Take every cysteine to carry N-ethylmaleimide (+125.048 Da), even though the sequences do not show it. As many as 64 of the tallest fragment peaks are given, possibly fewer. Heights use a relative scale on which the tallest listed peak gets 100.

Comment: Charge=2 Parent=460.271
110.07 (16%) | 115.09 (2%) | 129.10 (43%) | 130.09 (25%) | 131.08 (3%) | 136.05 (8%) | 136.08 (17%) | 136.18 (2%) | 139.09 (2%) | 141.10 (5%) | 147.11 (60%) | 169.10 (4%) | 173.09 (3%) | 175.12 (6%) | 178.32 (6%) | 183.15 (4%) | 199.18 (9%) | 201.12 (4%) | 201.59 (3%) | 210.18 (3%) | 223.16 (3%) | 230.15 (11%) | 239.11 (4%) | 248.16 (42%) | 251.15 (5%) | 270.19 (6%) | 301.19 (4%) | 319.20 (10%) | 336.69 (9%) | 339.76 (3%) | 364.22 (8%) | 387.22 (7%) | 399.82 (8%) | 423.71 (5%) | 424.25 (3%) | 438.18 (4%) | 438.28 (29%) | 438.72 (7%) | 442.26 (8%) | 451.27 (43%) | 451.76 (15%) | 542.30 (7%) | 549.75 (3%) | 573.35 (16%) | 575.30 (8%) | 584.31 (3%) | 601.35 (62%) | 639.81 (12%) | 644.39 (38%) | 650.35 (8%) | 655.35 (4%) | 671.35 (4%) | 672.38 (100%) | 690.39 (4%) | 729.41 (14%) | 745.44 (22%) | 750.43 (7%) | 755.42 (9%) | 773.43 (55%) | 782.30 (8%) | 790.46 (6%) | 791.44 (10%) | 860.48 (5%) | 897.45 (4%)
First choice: RLPAYATK
Certainty: 0.98
Other contenders: n/a
Mods: none
Molecular formula: C42H70N12O11
Calculated monoisotopic mass: 918.5287 Da
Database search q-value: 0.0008
Order taken from the database: R1-L2, P3-A4
Peak labels: 147.11 = y1, 248.16 = y2, 319.20 = y3, 650.35 = y6, 270.19 = b2, 438.28 = b4, 601.35 = b5, 672.38 = b6, 336.69 = b6++, 773.43 = b7, 387.22 = b7++, 129.10 = y1-H2O, 130.09 = y1-NH3, 230.15 = y2-H2O, 301.19 = y3-H2O, 655.35 = b6-NH3, 755.42 = b7-H2O, 573.35 = a5, 644.39 = a6, 745.44 = a7, 451.27 = prec-H2O++, 451.76 = prec-NH3++, 141.10 = internal-PA-CO, 169.10 = internal-PA, 173.09 = internal-AT, 136.08 = Y immonium

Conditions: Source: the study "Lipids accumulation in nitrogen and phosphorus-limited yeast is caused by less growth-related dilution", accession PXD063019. The study covers Yarrowia lipolytica and Rhodotorula toruloides. Sample details: strain: IFO0880; material: cells; method: label-free data-dependent acquisition, Orbitrap Fusion Lumos. Protein digestion was performed with trypsin. The peptide ions were fragmented by HCD.